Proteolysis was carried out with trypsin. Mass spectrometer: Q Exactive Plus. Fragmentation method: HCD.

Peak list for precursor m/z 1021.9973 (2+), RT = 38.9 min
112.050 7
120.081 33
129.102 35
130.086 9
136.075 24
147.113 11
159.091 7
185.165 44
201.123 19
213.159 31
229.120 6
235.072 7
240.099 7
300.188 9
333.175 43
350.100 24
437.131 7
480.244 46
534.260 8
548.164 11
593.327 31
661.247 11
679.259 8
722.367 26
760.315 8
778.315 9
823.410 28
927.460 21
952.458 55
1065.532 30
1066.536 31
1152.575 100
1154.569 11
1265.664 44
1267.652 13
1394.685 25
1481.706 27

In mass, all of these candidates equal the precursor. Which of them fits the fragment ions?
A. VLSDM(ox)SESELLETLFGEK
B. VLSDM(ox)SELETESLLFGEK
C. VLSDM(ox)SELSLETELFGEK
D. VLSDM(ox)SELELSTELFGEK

C. Compare the matched b and y ions: 10 for A, 10 for B, 14 for C and 12 for D.

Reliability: 99%
Marked peaks: imm(F) 120.081 | y1-H2O 129.102 | y1-NH3 130.086 | y1 147.113 | a2 185.165 | int(LS) 201.123 | b2 213.159 | int(M(ox)S) 235.072 | b3 300.188 | y3 333.175 | int(SDM(ox)) 350.100 | int(SDM(ox)S) 437.131 | y4 480.244 | y5 593.327 | y6 722.367 | b7-H2O 760.315 | b7 778.315 | y7 823.410 | y8 952.458 | y9 1065.532 | y9 M+1 1066.536 | y10 1152.575 | y11 1265.664 | y12 1394.685